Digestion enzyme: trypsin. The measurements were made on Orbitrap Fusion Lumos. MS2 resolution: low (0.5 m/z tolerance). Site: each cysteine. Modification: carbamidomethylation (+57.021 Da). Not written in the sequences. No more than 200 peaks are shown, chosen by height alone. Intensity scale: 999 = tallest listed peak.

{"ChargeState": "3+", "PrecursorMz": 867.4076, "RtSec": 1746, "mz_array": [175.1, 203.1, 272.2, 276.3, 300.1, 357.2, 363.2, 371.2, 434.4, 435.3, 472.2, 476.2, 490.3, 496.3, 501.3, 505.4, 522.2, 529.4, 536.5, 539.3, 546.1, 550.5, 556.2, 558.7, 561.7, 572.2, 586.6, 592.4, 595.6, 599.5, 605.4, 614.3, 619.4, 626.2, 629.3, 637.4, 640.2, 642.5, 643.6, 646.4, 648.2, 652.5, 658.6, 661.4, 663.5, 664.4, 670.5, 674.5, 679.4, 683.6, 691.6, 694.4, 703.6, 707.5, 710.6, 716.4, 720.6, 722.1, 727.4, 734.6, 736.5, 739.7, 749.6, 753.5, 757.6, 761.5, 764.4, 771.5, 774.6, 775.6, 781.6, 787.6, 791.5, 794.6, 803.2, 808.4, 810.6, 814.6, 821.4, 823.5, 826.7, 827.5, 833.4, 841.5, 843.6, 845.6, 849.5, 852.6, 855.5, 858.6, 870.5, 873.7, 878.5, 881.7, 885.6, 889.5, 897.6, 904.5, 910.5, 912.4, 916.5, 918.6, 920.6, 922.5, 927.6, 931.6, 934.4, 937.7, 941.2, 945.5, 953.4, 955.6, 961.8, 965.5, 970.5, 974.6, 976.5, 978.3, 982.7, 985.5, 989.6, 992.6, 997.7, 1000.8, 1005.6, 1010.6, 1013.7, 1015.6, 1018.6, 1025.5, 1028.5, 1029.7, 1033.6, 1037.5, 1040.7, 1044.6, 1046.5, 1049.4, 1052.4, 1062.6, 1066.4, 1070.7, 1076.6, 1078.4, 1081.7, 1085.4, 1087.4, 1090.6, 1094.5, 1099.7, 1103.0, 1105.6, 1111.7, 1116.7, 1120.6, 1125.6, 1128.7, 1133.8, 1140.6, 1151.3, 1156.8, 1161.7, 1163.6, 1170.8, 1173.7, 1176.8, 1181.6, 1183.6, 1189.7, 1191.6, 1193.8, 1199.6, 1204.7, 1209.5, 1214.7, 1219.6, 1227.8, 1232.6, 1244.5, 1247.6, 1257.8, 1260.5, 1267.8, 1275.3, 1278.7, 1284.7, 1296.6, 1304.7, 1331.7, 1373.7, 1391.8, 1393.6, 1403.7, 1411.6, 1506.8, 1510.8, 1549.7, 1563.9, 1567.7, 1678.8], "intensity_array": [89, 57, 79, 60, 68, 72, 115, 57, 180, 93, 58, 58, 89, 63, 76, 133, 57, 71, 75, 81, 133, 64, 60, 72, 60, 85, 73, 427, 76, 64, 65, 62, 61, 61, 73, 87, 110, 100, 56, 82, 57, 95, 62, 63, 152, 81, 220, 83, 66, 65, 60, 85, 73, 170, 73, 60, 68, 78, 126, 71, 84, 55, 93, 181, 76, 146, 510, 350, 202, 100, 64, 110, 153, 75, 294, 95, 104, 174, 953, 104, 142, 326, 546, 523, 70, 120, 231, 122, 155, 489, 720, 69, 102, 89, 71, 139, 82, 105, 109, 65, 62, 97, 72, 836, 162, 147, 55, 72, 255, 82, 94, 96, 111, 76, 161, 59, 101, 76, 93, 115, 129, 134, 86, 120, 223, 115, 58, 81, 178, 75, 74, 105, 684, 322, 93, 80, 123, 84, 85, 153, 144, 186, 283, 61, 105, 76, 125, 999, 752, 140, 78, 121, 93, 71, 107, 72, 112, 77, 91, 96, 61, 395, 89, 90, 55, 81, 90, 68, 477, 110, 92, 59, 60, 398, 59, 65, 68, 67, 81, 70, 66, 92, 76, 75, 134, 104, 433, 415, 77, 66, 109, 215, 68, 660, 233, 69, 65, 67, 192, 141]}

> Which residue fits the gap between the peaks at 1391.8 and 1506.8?
That is a gap of 115.0, so it matches aspartate (D) (residue mass 115.0).

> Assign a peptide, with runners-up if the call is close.
1. LTDRLATVYGVDSDGDTGGDSAASTR, secure

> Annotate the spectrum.
175.1: y1; 276.3: y2; 363.2: y3; 434.4: y4; 505.4: y5; 592.4: y6; 599.5: b5; 605.4: y13²⁺; 670.5: b6; 707.5: y7; 753.5: b7-H2O; 764.4: y8; 771.5: b7; 821.4: y9; 870.5: b8; 881.7: b17-H2O²⁺; 922.5: y10; 1015.6: b9-H2O; 1033.6: b9; 1037.5: y11; 1062.6: a10; 1090.6: b10; 1094.5: y12; 1161.7: a11; 1189.7: b11; 1193.8: y24²⁺; 1209.5: y13; 1244.5: y25²⁺; 1296.6: y14; 1304.7: b12; 1373.7: b13-H2O; 1391.8: b13; 1411.6: y15; 1506.8: b14; 1510.8: y16; 1549.7: y17-H2O; 1563.9: b15; 1567.7: y17; 1678.8: b16

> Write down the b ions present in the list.
b5, b6, b7, b8, b9, b10, b11, b12, b13, b14, b15 and b16.

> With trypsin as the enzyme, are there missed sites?
1 in total, after R4.

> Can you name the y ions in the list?
y1, y2, y3, y4, y5, y6, y7, y8, y9, y10, y11, y12, y13, y14, y15, y16, y17, y24 and y25.